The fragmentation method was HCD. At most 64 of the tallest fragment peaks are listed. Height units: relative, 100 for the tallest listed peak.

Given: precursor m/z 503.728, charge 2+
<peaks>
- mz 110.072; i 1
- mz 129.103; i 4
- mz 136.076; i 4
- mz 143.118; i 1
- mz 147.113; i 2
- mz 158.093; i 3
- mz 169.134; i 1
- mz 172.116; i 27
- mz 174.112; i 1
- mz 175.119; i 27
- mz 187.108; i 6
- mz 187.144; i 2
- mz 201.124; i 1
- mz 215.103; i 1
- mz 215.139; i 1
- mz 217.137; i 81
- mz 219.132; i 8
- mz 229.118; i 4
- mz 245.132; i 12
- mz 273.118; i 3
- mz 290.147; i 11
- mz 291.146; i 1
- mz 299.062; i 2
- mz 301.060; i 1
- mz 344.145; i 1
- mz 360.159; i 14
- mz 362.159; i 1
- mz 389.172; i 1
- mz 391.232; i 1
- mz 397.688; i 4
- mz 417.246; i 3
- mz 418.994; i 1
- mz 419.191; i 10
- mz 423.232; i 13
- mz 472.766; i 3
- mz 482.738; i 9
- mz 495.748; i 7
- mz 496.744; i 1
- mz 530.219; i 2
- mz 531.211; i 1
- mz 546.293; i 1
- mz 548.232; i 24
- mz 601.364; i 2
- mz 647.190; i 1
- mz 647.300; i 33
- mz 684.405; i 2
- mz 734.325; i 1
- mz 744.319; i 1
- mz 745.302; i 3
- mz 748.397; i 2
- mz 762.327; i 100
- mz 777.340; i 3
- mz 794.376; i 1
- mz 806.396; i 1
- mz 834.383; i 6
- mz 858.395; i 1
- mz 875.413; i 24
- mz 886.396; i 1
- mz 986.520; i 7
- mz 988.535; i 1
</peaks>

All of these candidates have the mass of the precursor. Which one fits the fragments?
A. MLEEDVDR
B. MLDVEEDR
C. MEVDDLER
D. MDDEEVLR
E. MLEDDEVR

The answer is MLDVEEDR, option B. b and y ions matched in the spectrum: 5 for A, 9 for B, 5 for C, 2 for D and 4 for E.

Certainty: 0.99
Ions assigned:
158.093,y1-NH3+
175.119,y1+
187.108,internal DV-CO
201.124,internal LD-CO
215.103,internal DV
217.137,a2+
229.118,internal LD
245.132,b2+
273.118,y2-NH3+
290.147,y2+
344.145,internal DVE
360.159,b3+
419.191,y3+
530.219,y4-H2O+
548.232,y4+
647.300,y5+
744.319,y6-H2O+
745.302,y6-NH3+
762.327,y6+
875.413,y7+